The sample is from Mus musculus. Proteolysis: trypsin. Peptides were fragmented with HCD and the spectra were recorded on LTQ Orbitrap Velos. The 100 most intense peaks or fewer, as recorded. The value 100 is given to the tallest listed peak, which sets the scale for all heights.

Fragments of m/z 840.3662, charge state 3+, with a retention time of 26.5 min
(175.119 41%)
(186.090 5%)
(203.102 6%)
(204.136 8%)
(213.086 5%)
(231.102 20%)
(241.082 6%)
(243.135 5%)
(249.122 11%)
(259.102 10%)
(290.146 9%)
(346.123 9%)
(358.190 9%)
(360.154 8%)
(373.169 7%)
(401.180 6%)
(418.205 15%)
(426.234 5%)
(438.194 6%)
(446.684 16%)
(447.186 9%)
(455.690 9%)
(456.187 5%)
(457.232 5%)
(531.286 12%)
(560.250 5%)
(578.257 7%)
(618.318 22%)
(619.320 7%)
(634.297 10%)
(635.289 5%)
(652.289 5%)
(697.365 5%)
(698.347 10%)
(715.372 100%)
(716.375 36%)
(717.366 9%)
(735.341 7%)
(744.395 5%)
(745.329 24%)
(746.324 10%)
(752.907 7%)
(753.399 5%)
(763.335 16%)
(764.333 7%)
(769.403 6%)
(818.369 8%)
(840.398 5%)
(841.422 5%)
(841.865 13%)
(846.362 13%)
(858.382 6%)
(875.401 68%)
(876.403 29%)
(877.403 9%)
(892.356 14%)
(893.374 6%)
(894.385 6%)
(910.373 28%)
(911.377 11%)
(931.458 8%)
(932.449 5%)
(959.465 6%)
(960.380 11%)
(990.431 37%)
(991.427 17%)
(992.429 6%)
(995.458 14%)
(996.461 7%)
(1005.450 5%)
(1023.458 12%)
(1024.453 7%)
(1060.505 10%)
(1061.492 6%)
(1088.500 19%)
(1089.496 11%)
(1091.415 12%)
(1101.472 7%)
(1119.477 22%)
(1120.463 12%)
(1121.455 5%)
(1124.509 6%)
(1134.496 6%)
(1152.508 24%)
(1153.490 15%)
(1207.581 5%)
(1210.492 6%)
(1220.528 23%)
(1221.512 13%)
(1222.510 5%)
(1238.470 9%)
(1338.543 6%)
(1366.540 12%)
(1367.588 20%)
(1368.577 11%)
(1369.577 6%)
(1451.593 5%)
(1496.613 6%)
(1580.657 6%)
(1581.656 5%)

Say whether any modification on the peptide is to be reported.
Yes, the following: oxidation on M7 and carbamidomethylation on C14.

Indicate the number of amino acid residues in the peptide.
The peptide has 20 residues.

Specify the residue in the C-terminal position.
Arginine (R).

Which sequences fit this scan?
1. EEYRGQM(ox)IEFTEDC(cam)PSLQDR 0.99

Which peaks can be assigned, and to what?
y_1 +R 175.119 | y_2 +D 290.146 | y_3 +Q 418.205 | y_4 +L 531.286 | y_5 +S 618.318 | y_6 +P 715.372 | y_6^2 358.190 | y_7 +C(cam) 875.401 | y_8 +D 990.431 | y_9 +E 1119.477 | y_10 +T 1220.528 | y_11 +F 1367.588 | y_12 +E 1496.613 | b_4 578.257 | b_6 +GQ 763.335 | b_7 +M(ox) 910.373 | b_7^2 455.690 | b_8 +I 1023.458 | b_9 +E 1152.508 | y_3-17 401.180 | y_6-18 697.365 | y_6-17 698.347 | y_7-17 858.382 | y_9-18 1101.472 | b_2-18 241.082 | b_6-18 745.329 | b_6-18^2 373.169 | b_7-18 892.356 | b_7-18^2 446.684 | b_8-64 959.465 | b_8-18 1005.450 | b_9-64 1088.500 | b_9-18 1134.496 | a_2 231.102 | a_6 735.341 | a_8 995.458 | a_9 1124.509 | int(IE) 243.135 | int(FT) 249.122 | int(TED) 346.123 | int(PSLQ) 426.234 | b_7-18^2 iso1 447.186 | b_7^2 iso1 456.187 | y_5 iso1 619.320 | y_6 iso1 716.375 | b_6 iso1 764.333 | y_7 iso1 876.403 | y_7 iso2 877.403 | b_7 iso1 911.377 | y_8 iso1 991.427 | y_8 iso2 992.429 | a_8 iso1 996.461 | b_8 iso1 1024.453 | b_9-64 iso1 1089.496